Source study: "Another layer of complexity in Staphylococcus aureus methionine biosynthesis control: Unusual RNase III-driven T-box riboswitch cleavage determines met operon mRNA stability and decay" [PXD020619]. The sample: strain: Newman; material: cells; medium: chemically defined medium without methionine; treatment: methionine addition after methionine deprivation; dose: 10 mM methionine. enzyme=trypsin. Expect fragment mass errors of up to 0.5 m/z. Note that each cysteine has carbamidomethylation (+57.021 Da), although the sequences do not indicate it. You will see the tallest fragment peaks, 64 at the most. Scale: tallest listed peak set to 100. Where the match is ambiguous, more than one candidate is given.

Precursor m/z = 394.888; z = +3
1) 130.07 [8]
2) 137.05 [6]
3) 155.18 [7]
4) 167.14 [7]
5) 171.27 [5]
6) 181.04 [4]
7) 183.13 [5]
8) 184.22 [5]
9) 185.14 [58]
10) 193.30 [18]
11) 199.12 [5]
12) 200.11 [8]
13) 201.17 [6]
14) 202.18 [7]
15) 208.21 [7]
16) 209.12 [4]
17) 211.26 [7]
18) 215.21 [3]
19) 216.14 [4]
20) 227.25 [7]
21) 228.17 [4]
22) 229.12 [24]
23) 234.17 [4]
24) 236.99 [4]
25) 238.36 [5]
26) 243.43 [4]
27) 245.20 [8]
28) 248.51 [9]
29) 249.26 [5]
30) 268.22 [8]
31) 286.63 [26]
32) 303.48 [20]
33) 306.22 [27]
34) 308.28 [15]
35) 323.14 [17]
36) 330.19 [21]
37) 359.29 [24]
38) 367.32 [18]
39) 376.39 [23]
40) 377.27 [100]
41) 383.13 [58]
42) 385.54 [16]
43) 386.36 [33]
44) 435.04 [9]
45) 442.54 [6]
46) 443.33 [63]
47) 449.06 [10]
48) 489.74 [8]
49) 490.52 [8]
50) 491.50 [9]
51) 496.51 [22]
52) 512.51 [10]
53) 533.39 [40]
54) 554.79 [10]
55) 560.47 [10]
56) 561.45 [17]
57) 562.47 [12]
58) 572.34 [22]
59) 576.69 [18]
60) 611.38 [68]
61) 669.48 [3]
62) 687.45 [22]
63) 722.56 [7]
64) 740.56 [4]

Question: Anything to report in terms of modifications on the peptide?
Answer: Yes, it carries a heavy SILAC label on R1 and a heavy SILAC label on K9.

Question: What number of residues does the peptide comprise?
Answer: Number of residues: 9.

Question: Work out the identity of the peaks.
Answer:
- y1, 155.18
- y2, 268.22
- y3, 383.13
- y5, 611.38
- y5^2+, 306.22
- y6, 740.56
- b2, 330.19
- b3, 443.33
- b4, 572.34
- b4^2+, 286.63
- b5, 687.45

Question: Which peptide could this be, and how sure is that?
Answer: R(+10)YLEDIDLK(+8), 0.99

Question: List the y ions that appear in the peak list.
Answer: y1, y2, y3, y5 and y6.

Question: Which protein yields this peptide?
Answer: Uncharacterized protein (NWMN_0347, A0A0H3K6W6), residues 77 to 85.

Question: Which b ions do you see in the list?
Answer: b2, b3, b4 and b5.